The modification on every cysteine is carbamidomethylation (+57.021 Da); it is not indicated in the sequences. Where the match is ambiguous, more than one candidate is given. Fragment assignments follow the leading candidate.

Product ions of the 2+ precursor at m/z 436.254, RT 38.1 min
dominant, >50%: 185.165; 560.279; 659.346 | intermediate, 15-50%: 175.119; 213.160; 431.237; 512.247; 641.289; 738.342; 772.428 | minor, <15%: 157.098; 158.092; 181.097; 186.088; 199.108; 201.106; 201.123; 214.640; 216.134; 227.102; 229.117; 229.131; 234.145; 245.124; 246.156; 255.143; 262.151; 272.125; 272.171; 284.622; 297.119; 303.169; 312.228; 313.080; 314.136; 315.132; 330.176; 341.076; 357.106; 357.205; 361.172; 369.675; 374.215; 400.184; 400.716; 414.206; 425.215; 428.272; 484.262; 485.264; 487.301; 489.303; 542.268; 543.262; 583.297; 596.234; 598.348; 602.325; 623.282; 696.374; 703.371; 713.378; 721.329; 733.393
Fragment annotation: y(1) +R = 175.12, y(2) +A = 246.16, y(3) +Q = 374.22, y(4) +G = 431.24, y(5) +E = 560.28, y(6) +V = 659.35, y(6)(2+) = 330.18, y(7) +L = 772.43, b(2) +VL = 213.16, b(3) +V = 312.23, y(1)-NH3 = 158.09, y(2)-NH3 = 229.13, y(4)-NH3 = 414.21, y(5)-H2O = 542.27, a(2) = 185.17, int(GQ) = 186.09, int(VE-CO) = 201.12, int(VE) = 229.12, int(EGQ-H2O) = 297.12, int(EGQ) = 315.13
Best hit: VLVEGQAR (99%)
PTMs: none; Formula: C37H66N12O12
Probably co-isolated: MPESYSR/2 at m/z 435.19, with y(2) = 262.15, y(3) = 425.22, y(4) = 512.25, y(5) = 641.29, y(6) = 738.34

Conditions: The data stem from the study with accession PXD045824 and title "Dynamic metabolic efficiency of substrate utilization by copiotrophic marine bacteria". Organisms in this study: Alteromonas macleodii and Ruegeria pomeroyi DSS-3. Sample details: strain: DSS-3; material: cells; medium: acetate. Digestion: trypsin. Acquisition instrument: Orbitrap Fusion.